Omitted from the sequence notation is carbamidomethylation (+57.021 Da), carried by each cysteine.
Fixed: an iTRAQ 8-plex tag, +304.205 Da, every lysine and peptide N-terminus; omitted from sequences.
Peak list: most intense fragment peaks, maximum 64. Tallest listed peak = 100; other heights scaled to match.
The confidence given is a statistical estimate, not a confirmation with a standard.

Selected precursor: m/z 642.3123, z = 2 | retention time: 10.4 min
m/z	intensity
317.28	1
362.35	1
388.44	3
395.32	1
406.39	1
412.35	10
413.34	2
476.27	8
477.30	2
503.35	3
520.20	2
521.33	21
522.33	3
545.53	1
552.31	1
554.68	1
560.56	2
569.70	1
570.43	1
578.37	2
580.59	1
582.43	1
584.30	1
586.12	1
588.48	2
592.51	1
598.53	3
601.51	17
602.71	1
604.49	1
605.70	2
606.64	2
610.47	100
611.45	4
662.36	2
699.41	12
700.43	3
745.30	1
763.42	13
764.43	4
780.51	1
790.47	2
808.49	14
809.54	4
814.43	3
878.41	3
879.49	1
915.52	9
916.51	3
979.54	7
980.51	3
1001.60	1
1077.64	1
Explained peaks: y4 at 476.27; y7 at 763.42; y8 at 878.41; b2 at 521.33; b5 at 808.49; b2-H2O at 503.35; y4 13C at 477.30; b2 13C at 522.33; y7 13C at 764.43; b5 13C at 809.54; y8 13C at 879.49
Shortlist:
1) TDTGEPM[Oxidation]GR, probability 0.99
Calculated monoisotopic mass: 1282.6130 Da; Error: -2.3 ppm; Explained intensity: 26%; Residues the ladder does not order: T3-E5, P6-R9

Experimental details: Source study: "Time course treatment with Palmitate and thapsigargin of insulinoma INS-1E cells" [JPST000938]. Origin (species): Rattus rattus. The proteins had been digested by trypsin. The instrument was LTQ Orbitrap Velos, and the fragmentation method was CID. MS2 resolution: low (0.5 m/z tolerance).